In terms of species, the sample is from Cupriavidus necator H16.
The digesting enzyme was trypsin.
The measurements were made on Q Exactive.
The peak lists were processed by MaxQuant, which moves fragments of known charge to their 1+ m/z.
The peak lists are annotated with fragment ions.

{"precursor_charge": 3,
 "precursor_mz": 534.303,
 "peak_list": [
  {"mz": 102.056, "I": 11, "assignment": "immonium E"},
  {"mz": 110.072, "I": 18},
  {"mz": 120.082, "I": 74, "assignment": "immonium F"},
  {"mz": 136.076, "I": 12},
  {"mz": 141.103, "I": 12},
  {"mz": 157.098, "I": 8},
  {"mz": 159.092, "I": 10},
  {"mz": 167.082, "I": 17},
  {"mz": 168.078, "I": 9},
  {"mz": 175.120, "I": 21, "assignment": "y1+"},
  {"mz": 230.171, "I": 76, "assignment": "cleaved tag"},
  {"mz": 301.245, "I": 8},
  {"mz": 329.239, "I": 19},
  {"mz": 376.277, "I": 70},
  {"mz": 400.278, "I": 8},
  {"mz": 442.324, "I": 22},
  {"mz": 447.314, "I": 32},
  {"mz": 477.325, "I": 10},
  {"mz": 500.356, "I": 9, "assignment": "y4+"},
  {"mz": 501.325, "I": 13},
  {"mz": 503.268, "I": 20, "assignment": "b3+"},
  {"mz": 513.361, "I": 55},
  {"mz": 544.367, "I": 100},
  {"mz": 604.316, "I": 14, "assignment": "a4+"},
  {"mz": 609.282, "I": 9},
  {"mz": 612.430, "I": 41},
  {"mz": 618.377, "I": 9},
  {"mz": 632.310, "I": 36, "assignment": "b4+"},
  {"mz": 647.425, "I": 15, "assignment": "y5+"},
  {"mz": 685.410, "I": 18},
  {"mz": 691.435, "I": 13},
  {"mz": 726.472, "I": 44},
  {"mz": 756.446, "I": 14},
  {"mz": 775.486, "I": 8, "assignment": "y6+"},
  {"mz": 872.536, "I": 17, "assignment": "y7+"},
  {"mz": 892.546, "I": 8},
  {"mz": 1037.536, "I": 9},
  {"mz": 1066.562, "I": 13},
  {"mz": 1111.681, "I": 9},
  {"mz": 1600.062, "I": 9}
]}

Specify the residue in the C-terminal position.
Arginine, i.e. R.

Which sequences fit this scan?
(+229.16)-GSEEPPQFIVLR
Match probability: 99%

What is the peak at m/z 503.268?
The peak at m/z 503.268 belongs to b3+, i.e. the first 3 residues (GSE), charge 1+.

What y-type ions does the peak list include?
y1, y4, y5, y6 and y7.